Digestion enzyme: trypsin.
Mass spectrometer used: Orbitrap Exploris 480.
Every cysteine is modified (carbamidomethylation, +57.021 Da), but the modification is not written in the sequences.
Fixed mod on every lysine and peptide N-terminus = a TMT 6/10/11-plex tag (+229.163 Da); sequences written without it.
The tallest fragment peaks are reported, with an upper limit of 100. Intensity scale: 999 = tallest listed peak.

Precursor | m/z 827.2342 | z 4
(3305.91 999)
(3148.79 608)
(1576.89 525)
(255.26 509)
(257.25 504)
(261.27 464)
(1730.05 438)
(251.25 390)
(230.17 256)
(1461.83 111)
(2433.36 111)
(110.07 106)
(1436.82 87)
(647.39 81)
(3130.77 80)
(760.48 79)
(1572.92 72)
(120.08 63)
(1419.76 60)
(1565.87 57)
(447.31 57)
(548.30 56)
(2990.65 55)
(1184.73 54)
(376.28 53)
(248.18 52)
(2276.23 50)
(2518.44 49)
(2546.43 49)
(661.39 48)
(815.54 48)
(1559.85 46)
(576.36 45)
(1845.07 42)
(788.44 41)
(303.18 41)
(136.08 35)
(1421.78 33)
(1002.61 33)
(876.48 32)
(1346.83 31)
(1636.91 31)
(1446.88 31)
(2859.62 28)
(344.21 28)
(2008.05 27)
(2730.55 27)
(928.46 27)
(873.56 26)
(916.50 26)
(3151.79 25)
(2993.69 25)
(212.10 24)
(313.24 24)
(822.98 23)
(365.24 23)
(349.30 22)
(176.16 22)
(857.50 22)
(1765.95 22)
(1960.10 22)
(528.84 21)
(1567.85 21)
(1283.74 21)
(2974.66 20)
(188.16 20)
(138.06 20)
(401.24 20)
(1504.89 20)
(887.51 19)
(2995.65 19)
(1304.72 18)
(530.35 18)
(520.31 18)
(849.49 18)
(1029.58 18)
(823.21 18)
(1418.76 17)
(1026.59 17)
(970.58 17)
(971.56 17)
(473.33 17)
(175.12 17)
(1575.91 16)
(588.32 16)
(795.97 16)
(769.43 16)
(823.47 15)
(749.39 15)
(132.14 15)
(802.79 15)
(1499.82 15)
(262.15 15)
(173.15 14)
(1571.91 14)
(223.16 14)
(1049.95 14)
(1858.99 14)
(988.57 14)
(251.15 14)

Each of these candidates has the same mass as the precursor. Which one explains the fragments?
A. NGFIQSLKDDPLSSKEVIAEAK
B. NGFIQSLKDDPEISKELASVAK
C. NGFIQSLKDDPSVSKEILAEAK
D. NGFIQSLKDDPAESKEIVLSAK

It is C, NGFIQSLKDDPSVSKEILAEAK. b and y ions that find a matching peak: 21 for A, 14 for B, 24 for C and 14 for D.

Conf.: 0.99
Peak labels:
  120.08 imm(F)
  230.17 tag ion
  344.21 b_1
  376.28 y_1
  401.24 b_2
  447.31 y_2
  520.31 a_3
  548.30 b_3
  576.36 y_3
  588.32 int. KDD
  647.39 y_4
  661.39 b_4
  760.48 y_5
  822.98 precursor-NH3^4
  849.49 b_17^3
  857.50 int. PSVSKE
  873.56 y_6
  876.48 b_6
  971.56 b_7-H2O
  1002.61 y_7
  1346.83 b_8
  1446.88 y_9
  1461.83 b_9
  1559.85 b_10-NH3
  1576.89 b_10
  1730.05 y_12
  1845.07 y_13
  1960.10 y_14
  2433.36 b_16
  2518.44 a_17
  2546.43 b_17
  2730.55 b_19
  2859.62 b_20
  3305.91 precursor